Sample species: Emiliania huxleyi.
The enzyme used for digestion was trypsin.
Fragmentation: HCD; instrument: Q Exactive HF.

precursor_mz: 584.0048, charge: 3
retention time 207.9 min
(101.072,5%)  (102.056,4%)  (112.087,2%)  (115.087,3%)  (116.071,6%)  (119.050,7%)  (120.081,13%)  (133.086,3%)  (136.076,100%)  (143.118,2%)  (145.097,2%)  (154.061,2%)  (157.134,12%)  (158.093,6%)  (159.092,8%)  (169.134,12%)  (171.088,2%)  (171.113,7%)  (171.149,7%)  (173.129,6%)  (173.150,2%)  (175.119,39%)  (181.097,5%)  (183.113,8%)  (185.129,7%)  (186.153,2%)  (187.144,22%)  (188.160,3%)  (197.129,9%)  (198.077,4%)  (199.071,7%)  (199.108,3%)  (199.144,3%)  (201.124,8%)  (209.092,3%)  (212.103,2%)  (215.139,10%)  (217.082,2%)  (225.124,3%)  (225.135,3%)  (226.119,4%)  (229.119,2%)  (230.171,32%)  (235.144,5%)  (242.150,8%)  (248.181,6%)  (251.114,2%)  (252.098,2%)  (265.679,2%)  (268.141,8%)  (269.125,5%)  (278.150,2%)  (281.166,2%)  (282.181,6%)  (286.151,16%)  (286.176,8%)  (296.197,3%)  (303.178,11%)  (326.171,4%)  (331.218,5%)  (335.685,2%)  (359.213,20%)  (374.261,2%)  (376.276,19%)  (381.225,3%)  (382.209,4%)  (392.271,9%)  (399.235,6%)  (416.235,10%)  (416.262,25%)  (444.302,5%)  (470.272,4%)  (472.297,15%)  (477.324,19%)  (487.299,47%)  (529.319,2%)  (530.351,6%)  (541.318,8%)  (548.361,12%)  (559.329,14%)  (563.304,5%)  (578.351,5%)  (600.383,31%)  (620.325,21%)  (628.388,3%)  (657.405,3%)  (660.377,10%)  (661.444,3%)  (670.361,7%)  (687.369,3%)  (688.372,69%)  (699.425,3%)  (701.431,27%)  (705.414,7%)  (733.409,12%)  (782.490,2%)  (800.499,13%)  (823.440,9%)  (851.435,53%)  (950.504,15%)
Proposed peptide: [+229.1629]-EISEYVVTLALQR
Conf.: very high, 99%
Mods: a TMT 6/10/11-plex tag on the N-terminus; Precursor mass error: +2.9 ppm; Cleavages seen: 12 of 12; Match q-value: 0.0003; From protein: ATP synthase subunit b, chloroplastic (atpF, Q4G399); Measured neutral mass: 1748.993 Da
Matched peaks:
y1: 175.119
y2: 303.178
y3: 416.262
y4: 487.299
y5: 600.383
y6: 701.431
y7: 800.499
b1: 359.213
b2: 472.297
b3: 559.329
b4: 688.372
b5: 851.435
b6: 950.504
y1-NH3: 158.093
y2-NH3: 286.151
y3-NH3: 399.235
y4-NH3: 470.272
y7-H2O: 782.490
b3-H2O: 541.318
b4-H2O: 670.361
a1: 331.218
a2: 444.302
a4: 660.377
a5: 823.440
LA-CO internal: 157.134
VV-CO internal: 171.149
IS-CO internal: 173.129
IS-H2O internal: 183.113
LA internal: 185.129
TL-CO internal: 187.144
TL-H2O internal: 197.129
SE-H2O internal: 199.071
VV internal: 199.144
IS internal: 201.124
TL internal: 215.139
SE internal: 217.082
LQ internal: 242.150
TLA internal: 286.176
imm. Q: 101.072
imm. E: 102.056
imm. R-NH3: 112.087
imm. Y: 136.076
cleaved tag: 230.171